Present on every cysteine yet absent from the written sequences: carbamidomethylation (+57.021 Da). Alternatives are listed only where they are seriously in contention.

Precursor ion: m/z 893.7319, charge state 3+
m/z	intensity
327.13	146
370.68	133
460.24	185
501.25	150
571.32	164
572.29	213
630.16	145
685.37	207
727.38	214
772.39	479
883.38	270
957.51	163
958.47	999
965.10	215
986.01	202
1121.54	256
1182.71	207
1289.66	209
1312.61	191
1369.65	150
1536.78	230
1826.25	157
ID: AMCHAIQAMAEENTYWSLAYYR [90%]
Monoisotopic mass: 2678.1716 Da | Error: +0.8 ppm | Matched intensity: 49% | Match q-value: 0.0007 | Source protein: Failed axon connections homolog (NEMVEDRAFT_v1g98829, A7RZI7) | Location: 86-107 | Precursor neutral mass: 2678.174 Da | Stretches of unproven order: A1-A8, M9-T14, Y20-R22
Assigned peaks: y3 = 501.25 | y4 = 572.29 | y5 = 685.37 | y6 = 772.39 | b8 = 883.38 | y7 = 958.47 | y8 = 1121.54

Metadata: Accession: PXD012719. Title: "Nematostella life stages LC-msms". This sample is of Nematostella vectensis origin. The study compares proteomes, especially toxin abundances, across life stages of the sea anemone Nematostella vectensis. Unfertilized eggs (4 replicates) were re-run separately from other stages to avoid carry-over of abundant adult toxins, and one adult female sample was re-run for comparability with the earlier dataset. Proteolysis: trypsin. These spectra were measured on Q Exactive. Where isotope peaks gave a fragment's charge, it was converted to its singly charged m/z.